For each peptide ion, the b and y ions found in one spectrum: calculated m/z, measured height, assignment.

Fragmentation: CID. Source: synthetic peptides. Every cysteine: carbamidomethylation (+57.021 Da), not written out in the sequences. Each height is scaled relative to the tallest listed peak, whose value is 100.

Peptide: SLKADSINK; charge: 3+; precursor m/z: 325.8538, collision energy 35
147.113 2% = y1;
187.624 3% = y3++;
201.123 17% = b2;
231.140 7% = y4++;
258.145 13% = b5++;
261.156 22% = y2;
288.653 2% = y5++;
301.661 7% = b6++;
358.203 3% = b7++;
374.240 13% = y3;
388.219 100% = y7++;
400.255 2% = b4;
415.224 2% = b8++;
444.761 22% = y8++;
461.272 10% = y4;
515.282 7% = b5;
602.314 7% = b6;
647.336 1% = y6

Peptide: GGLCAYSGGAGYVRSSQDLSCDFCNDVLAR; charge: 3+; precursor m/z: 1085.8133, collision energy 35
359.240 4% = y3;
388.165 2% = b4;
424.208 1% = y7++;
458.309 12% = y4;
459.202 9% = b5;
573.336 5% = y5;
622.265 7% = b6;
635.271 2% = y10++;
678.787 2% = y11++;
687.378 7% = y6;
709.297 5% = b7;
728.836 3% = b15++;
735.329 4% = y12++;
766.319 3% = b8;
772.352 6% = b16++;
792.843 1% = y13++;
823.340 3% = b9;
836.381 5% = b17++;
847.409 16% = y7;
856.872 4% = y14++;
893.894 10% = b18++;
894.377 15% = b10;
900.388 3% = y15++;
943.904 4% = y16++;
950.436 17% = b19++;
951.399 10% = b11;
993.952 9% = b20++;
994.477 27% = y8;
1021.955 22% = y17++;
1071.489 19% = y18++;
1073.968 8% = b21++;
1109.504 12% = y9;
1114.462 13% = b12;
1131.481 9% = b22++;
1153.020 9% = y19++;
1181.531 44% = y20++;
1205.015 5% = b23++;
1213.531 10% = b13;
1217.050 22% = y21++;
1245.560 31% = y22++;
1269.535 15% = y10;
1274.071 77% = y23++;
1285.031 1% = b24++;
1317.587 100% = y24++;
1342.052 3% = b25++;
1356.567 26% = y11;
1369.632 12% = b14;
1399.566 78% = b26++;
1434.637 35% = y26++;
1449.100 11% = b27++;
1456.664 2% = b15;
1469.651 13% = y12;
1505.642 10% = b28++;
1514.653 12% = y27++;
1541.160 14% = b29++;
1543.696 4% = b16;
1571.195 2% = y28++;
1584.678 5% = y13;
1671.754 2% = b17;
1712.737 2% = y14;
1786.781 1% = b18;
1799.769 1% = y15;
1899.865 2% = b19

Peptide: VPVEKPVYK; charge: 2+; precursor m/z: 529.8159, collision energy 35
197.128 4% = b2;
296.197 1% = b3;
310.176 2% = y2;
425.239 2% = b4;
431.755 7% = y7++;
480.282 100% = y8++;
506.297 4% = y4;
553.334 1% = b5;
634.392 5% = y5;
749.456 2% = b7;
763.435 9% = y6;
862.503 11% = y7;
912.519 3% = b8;
959.556 2% = y8

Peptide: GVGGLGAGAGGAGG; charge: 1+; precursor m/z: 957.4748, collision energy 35
318.141 3% = y5;
389.178 3% = y6;
441.246 2% = b6;
446.199 25% = y7;
512.283 4% = b7;
517.237 14% = y8;
569.304 4% = b8;
574.258 52% = y9;
640.341 17% = b9;
687.342 16% = y10;
697.363 14% = b10;
744.363 19% = y11;
754.384 15% = b11;
801.385 100% = y12;
825.421 58% = b12;
882.443 31% = b13;
900.453 4% = y13

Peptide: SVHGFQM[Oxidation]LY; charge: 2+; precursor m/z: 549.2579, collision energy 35
182.081 9% = y1;
295.165 10% = y2;
324.167 2% = b3;
402.179 19% = b7++;
442.201 8% = y3;
458.721 100% = b8++;
528.257 3% = b5;
570.259 2% = y4;
656.315 11% = b6;
774.349 1% = y6;
803.350 24% = b7;
911.408 1% = y7;
916.435 32% = b8

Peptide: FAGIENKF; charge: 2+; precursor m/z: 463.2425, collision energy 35
166.086 11% = y1;
219.113 36% = b2;
276.134 10% = b3;
294.181 4% = y2;
354.190 2% = y6++;
380.703 7% = b7++;
389.218 17% = b4;
408.224 11% = y3;
518.261 5% = b5;
537.267 40% = y4;
632.304 2% = b6;
650.351 24% = y5;
707.372 100% = y6;
760.399 17% = b7;
778.409 9% = y7

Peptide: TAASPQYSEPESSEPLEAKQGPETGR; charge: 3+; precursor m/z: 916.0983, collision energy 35
331.161 3% = b4;
333.188 1% = y3;
436.733 3% = y8++;
472.251 2% = y9++;
536.773 2% = y10++;
556.273 2% = b6;
559.283 1% = y5;
593.315 1% = y11++;
616.305 4% = y6;
641.841 7% = y12++;
706.362 2% = y13++;
719.336 4% = b7;
744.363 8% = y7;
749.878 3% = y14++;
793.394 3% = y15++;
806.368 100% = b8;
872.458 8% = y8;
906.442 36% = y17++;
935.411 7% = b9;
943.496 2% = y9;
970.963 16% = y18++;
1001.966 1% = b19++;
1014.479 32% = y19++;
1032.463 1% = b10;
1065.995 2% = b20++;
1072.538 2% = y10;
1096.011 9% = y20++;
1160.040 2% = y21++;
1161.506 3% = b11;
1207.553 1% = b23++;
1208.567 89% = y22++;
1252.083 10% = y23++;
1282.675 3% = y12;
1287.601 18% = y24++;
1464.613 2% = b14

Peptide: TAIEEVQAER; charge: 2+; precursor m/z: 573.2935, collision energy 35
173.092 6% = b2;
175.119 5% = y1;
286.176 15% = b3;
304.162 13% = y2;
375.199 32% = y3;
415.219 13% = b4;
430.709 3% = y7++;
487.251 100% = y8++;
503.257 42% = y4;
522.770 3% = y9++;
544.261 16% = b5;
602.326 36% = y5;
643.330 23% = b6;
731.368 46% = y6;
771.388 18% = b7;
842.425 13% = b8;
860.411 80% = y7;
971.468 13% = b9;
973.495 36% = y8

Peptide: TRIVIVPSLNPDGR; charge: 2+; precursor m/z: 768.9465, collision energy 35
232.140 19% = y2;
258.156 3% = b2;
371.240 2% = b3;
428.220 1% = y8++;
444.220 4% = y4;
470.309 3% = b4;
558.263 2% = y5;
583.393 6% = b5;
595.866 1% = b11++;
653.380 2% = b12++;
671.347 2% = y6;
681.891 1% = b13++;
682.461 18% = b6;
718.423 3% = y13++;
758.379 1% = y7;
855.432 38% = y8;
866.546 2% = b8;
954.500 14% = y9;
979.630 5% = b9;
1067.584 11% = y10;
1093.673 20% = b10;
1166.653 9% = y11;
1279.737 19% = y12;
1305.753 100% = b12;
1362.774 5% = b13

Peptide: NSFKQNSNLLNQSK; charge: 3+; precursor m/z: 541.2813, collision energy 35
202.082 9% = b2;
234.145 5% = y2;
295.169 4% = y5++;
303.156 4% = b5++;
349.151 14% = b3;
351.711 7% = y6++;
362.203 4% = y3;
403.693 9% = b7++;
408.732 9% = y7++;
452.248 20% = y8++;
460.715 55% = b8++;
476.246 62% = y4;
477.246 16% = b4;
509.270 80% = y9++;
517.257 62% = b9++;
573.799 16% = b10++;
589.330 100% = y5;
605.304 5% = b5;
630.820 4% = b11++;
637.347 68% = y11++;
694.849 12% = b12++;
702.414 46% = y6;
710.881 82% = y12++;
719.347 7% = b6;
738.365 11% = b13++;
754.397 11% = y13++;
806.379 5% = b7;
816.457 18% = y7;
903.489 4% = y8;
920.422 5% = b8

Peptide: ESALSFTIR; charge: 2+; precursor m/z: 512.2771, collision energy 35
175.119 5% = y1;
217.082 1% = b2;
288.203 15% = y2;
368.721 3% = y6++;
389.251 40% = y3;
401.203 5% = b4;
404.240 2% = y7++;
488.235 3% = b5;
536.319 57% = y4;
623.351 100% = y5;
736.351 11% = b7;
807.472 6% = y7

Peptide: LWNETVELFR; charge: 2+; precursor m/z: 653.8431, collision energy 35
300.171 31% = b2;
322.187 15% = y2;
382.719 4% = y6++;
414.214 6% = b3;
435.271 15% = y3;
504.261 5% = y8++;
543.256 14% = b4;
564.314 35% = y4;
597.301 13% = y9++;
644.304 62% = b5;
663.382 21% = y5;
743.372 9% = b6;
764.430 30% = y6;
872.415 5% = b7;
893.473 22% = y7;
985.499 10% = b8;
1007.516 100% = y8;
1132.567 5% = b9;
1193.595 2% = y9

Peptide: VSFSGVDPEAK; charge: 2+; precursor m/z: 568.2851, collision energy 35
187.108 9% = b2;
218.150 5% = y2;
334.176 3% = b3;
358.185 2% = y7++;
421.208 19% = b4;
444.245 44% = y4;
475.235 80% = y9++;
478.230 7% = b5;
518.751 5% = y10++;
559.272 100% = y5;
577.298 5% = b6;
658.341 25% = y6;
692.325 24% = b7;
715.362 78% = y7;
802.394 67% = y8;
918.420 7% = b9;
949.463 44% = y9;
989.457 5% = b10;
1036.495 10% = y10